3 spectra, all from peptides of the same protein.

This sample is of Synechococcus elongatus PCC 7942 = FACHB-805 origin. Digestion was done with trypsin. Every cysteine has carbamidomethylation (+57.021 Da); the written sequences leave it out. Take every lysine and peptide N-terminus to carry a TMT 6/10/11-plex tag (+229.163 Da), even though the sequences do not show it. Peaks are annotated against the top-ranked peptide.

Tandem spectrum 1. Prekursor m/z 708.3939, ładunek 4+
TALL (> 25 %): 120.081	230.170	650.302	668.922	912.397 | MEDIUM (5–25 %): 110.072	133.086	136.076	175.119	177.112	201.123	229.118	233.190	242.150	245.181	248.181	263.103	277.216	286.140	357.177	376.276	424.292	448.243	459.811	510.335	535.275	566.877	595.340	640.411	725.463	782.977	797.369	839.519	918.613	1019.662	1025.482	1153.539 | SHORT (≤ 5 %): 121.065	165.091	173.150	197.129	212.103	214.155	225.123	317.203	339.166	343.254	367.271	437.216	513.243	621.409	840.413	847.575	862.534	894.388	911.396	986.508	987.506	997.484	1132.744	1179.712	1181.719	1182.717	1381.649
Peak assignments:
376.276	y1
367.271	y2²⁺
245.181	y2³⁺
847.575	y3
424.292	y3²⁺
918.613	y4
459.811	y4²⁺
1019.662	y5
510.335	y5²⁺
1132.744	y6
566.877	y6²⁺
640.411	y7²⁺
668.922	y8²⁺
725.463	y9²⁺
782.977	y10²⁺
839.519	y11²⁺
317.203	b1
448.243	b2
535.275	b3
650.302	b4
797.369	b5
912.397	b6
1025.482	b7
1153.539	b8
1381.649	b10
894.388	b6-H2O
997.484	a7
201.123	internal DL-CO
214.155	internal LQ-CO
229.118	internal DL
242.150	internal LQ
263.103	internal DF
286.140	internal DLG
357.177	internal DLQ
120.081	imm. F
230.170	intact tag
Proposed peptide: SMSDFDLQLDLGFLTANKK [near certain, 99%]

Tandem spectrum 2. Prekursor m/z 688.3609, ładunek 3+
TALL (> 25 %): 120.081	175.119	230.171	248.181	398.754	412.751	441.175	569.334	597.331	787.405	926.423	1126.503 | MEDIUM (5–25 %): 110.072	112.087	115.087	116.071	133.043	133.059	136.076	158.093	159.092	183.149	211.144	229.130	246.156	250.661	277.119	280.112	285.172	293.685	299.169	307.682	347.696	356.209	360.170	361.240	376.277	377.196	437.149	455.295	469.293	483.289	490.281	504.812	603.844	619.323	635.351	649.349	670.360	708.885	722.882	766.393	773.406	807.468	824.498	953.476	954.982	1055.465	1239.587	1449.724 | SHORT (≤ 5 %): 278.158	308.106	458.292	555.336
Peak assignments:
175.119	y1
246.156	y2
377.196	y3
490.281	y4
619.323	y5
766.393	y6
926.423	y7
1055.465	y8
1126.503	y9
1239.587	y10
1449.724	y12
250.661	b2²⁺
307.682	b3²⁺
356.209	b4²⁺
824.498	b5
412.751	b5²⁺
469.293	b6²⁺
504.812	b7²⁺
569.334	b8²⁺
649.349	b9²⁺
722.882	b10²⁺
787.405	b11²⁺
158.093	y1-NH3
229.130	y2-NH3
360.170	y3-NH3
483.289	b2-NH3
597.331	b3-NH3
299.169	b3-NH3²⁺
347.696	b4-NH3²⁺
807.468	b5-NH3
183.149	internal PL-CO
211.144	internal PL
277.119	internal FE
280.112	internal CF-CO
308.106	internal CF
437.149	internal ECF
112.087	imm. R-NH3
120.081	imm. F
133.043	imm. C(cam)
230.171	intact tag
Proposed peptide: NRNPLLAECFELMAR [near certain, 99%]

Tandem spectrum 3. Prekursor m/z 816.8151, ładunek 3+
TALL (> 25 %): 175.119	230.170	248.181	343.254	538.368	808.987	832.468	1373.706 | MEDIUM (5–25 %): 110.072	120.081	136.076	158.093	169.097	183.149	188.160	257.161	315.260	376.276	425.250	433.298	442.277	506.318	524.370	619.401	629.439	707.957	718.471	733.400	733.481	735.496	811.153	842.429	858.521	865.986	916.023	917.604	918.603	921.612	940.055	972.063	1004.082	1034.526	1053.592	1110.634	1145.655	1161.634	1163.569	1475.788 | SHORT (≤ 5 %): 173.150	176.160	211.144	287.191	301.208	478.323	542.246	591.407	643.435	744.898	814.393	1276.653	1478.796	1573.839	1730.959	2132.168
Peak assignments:
175.119	y1
442.277	y4
733.400	y6
832.468	y7
1034.526	y9
1163.569	y10
1276.653	y11
1373.706	y12
1730.959	y13
865.986	y13²⁺
972.063	y15²⁺
1053.592	y16²⁺
343.254	b1
506.318	b2
619.401	b3
718.471	b4
538.368	b5²⁺
643.435	b7²⁺
707.957	b8²⁺
808.987	b10²⁺
858.521	b11²⁺
940.055	b12²⁺
1004.082	b13²⁺
158.093	y1-NH3
257.161	y2-NH3
425.250	y4-NH3
315.260	a1
478.323	a2
591.407	a3
169.097	internal PA
183.149	internal PL-CO
211.144	internal PL
542.246	internal PLESD
733.481	internal YLVK
136.076	imm. Y
230.170	intact tag
Proposed peptide: LYLVKPLESDVYQPAVR [near certain, 99%]

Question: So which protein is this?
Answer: Magnesium-protoporphyrin IX monomethyl ester [oxidative] cyclase (acsF, Q31LY2).

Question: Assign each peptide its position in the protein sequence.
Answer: NRNPLLAECFELMAR (114-128), SMSDFDLQLDLGFLTANKK (140-158), LYLVKPLESDVYQPAVR (342-358).

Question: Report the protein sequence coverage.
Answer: 14% of the sequence (51 out of 358 residues).